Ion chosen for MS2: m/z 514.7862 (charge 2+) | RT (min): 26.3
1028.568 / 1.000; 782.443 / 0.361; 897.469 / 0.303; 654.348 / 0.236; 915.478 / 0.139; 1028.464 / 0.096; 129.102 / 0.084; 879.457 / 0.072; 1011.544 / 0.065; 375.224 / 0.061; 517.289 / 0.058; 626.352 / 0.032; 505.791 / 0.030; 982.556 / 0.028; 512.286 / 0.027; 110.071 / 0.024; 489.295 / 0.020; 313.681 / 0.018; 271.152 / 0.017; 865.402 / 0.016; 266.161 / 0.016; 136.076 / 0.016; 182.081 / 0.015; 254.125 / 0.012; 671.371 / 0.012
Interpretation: NRFVHKDL [near certain]
PTMs: none; Elemental formula: C46H73N15O12; Monoisotopic mass: 1027.5563 Da; Matched intensity: 81%; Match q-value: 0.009; From protein: Inactive tyrosine-protein kinase 7 (PTK7, Q13308); Neutral mass: 1027.558 Da
Peaks accounted for: 110.071 H immonium, 254.125 b2-NH3+, 266.161 int. HK, 271.152 b2+, 375.224 y3+, 489.295 a4+, 512.286 y4+, 517.289 b4+, 626.352 a5+, 654.348 b5+, 782.443 b6+, 879.457 b7-H2O+, 897.469 b7+, 1028.568 prec+

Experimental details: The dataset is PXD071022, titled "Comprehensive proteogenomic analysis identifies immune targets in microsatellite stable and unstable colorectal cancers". Sample organism: Homo sapiens. The sample: material: primary tumor tissue (colon); clinical group: colorectal adenocarcinoma; extract: HLA class I peptides (W6/32 immunoprecipitation). Digestion: none; peptides measured without protease treatment. Instrument | Orbitrap Ascend.